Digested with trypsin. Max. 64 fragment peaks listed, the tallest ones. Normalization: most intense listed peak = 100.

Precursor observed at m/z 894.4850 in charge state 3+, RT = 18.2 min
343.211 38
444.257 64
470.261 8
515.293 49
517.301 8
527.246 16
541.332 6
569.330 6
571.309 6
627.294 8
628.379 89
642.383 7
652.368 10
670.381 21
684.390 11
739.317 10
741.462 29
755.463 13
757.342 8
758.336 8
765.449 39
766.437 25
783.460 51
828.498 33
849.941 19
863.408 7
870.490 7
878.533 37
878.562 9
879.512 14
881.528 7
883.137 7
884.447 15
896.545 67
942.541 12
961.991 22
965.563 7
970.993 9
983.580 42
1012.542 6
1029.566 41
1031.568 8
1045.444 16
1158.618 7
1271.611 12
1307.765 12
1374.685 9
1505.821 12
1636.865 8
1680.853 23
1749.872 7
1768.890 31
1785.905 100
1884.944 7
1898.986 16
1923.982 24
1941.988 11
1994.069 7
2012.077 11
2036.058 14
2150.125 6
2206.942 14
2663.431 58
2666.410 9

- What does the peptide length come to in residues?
  25 amino acid residues.

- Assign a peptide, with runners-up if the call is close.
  {"VLTINELISPNLDTESNSLLATPAR": "confident"}

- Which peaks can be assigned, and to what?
  1785.905 y17; 628.379 y6; 896.545 b8; 444.257 y4; 783.460 b7; 515.293 y5; 983.580 b9; 1029.566 y10; 765.449 b7-H2O; 343.211 y3; 878.533 b8-H2O; 828.498 y8; 1768.890 y17-NH3; 741.462 y7; 766.437 b7-NH3; 1923.982 b18-NH3; 1680.853 y16-H2O; 670.381 b6; 849.941 y16++; 1898.986 y18; 884.447 y17-H2O++; 2036.058 b19-H2O; 879.512 b8-NH3; 755.463 a7; 1307.765 b12; 1505.821 b14-H2O; 942.541 y9; 2012.077 y19; 652.368 b6-H2O; 1374.685 y13; 470.261 INEL internal; 1158.618 y11; 965.563 b9-H2O; 1994.069 y19-H2O; 642.383 a6; 1012.542 y10-NH3; 2150.125 b20-NH3; 541.332 b5

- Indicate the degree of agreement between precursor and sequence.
  The error is +1.8 ppm, given a calculated m/z of 894.4834.

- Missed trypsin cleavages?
  No site was missed.

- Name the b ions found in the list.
  b5, b6, b7, b8, b9 and b12.